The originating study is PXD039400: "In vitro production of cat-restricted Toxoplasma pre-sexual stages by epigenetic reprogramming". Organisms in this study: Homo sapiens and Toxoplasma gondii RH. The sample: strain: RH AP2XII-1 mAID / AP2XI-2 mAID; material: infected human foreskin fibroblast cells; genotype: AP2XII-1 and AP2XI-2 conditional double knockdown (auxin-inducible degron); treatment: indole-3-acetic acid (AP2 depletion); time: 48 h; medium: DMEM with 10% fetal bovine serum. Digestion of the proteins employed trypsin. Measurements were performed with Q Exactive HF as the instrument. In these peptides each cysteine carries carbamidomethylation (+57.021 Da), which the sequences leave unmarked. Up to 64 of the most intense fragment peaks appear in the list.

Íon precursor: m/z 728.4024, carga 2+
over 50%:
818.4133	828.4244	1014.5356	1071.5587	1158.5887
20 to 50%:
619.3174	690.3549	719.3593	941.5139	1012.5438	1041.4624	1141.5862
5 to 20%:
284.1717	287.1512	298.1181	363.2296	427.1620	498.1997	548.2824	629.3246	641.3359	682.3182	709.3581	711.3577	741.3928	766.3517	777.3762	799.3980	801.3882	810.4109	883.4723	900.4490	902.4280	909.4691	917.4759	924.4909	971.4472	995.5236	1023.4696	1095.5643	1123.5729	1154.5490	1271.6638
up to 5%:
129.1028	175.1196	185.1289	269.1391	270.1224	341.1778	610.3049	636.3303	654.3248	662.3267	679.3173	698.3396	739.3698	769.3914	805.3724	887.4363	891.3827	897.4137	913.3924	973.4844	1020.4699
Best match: LALSGPVQAAGQTSR
Assignment confidence: 0.99
Other candidates: none close
Mods: none
Monoisotopic mass: 1454.7841 Da
Explained intensity: 49%
Bonds covered: 10 of 14
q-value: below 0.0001
Annotated peaks:
y12	1158.5887
y10	1014.5356
y11	1071.5587
y8	818.4133
y7	690.3549
y6	619.3174
y9	917.4759
y5	548.2824
y8-NH3	801.3882
y13	1271.6638
y9-NH3	900.4490
b2	185.1289
y1	175.1196
Likely interfering peptide: QWEALSSEQLHK (2+, m/z 728.37): y2 284.1717, y6 741.3928, y7 828.4244, y8 941.5139, y9 1012.5438, y10 1141.5862